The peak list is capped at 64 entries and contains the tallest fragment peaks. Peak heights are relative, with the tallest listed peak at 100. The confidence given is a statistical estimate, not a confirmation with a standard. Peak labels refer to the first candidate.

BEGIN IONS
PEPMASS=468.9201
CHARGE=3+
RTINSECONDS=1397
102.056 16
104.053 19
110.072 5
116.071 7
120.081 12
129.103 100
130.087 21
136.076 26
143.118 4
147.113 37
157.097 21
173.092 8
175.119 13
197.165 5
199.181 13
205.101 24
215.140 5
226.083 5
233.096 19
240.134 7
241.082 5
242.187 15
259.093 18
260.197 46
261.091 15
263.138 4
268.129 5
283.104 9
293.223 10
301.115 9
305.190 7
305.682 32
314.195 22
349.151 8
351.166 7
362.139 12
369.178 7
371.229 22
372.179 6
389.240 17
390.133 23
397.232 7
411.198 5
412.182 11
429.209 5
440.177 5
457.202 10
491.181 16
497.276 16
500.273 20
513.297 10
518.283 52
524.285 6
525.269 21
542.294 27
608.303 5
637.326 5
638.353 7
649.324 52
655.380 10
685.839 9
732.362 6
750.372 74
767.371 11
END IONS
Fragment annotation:
* 147.113 = y1
* 260.197 = y2
* 389.240 = y3
* 518.283 = y4
* 649.324 = y5
* 750.372 = y6
* 242.187 = b2
* 371.229 = b3
* 542.294 = b5
* 655.380 = b6
* 129.103 = y1-H2O
* 130.087 = y1-NH3
* 500.273 = y4-H2O
* 732.362 = y6-H2O
* 637.326 = y11-H2O^2
* 524.285 = b5-H2O
* 525.269 = b5-NH3
* 263.138 = b5-NH3^2
* 638.353 = b6-NH3
* 205.101 = internal-TM-CO
* 215.140 = internal-LT
* 233.096 = internal-TM
* 241.082 = internal-EE-H2O
* 259.093 = internal-EE
* 261.091 = internal-ME
* 283.104 = internal-ENG-H2O
* 301.115 = internal-ENG
* 362.139 = internal-TME
* 372.179 = internal-EEL
* 390.133 = internal-MEE
* 429.209 = internal-KENG
* 491.181 = internal-TMEE
* 102.056 = Imm-E
* 104.053 = Imm-M
ID: LKENGLTMEELK
How sure: 0.99
Also possible: -
Mass error: +3.9 ppm; Share of listed intensity explained: 70%; Source protein: C4b-binding protein beta chain (C4BPB, A0A384BLY4); Precursor neutral mass: 1403.738 Da

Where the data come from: The sample was sourced from Ursus arctos arctos. Experimental condition: material: blood plasma (EDTA); extract: 50K MWCO filter permeate. Digestion enzyme: trypsin. The spectra come from Q Exactive HF, and fragmentation was by HCD.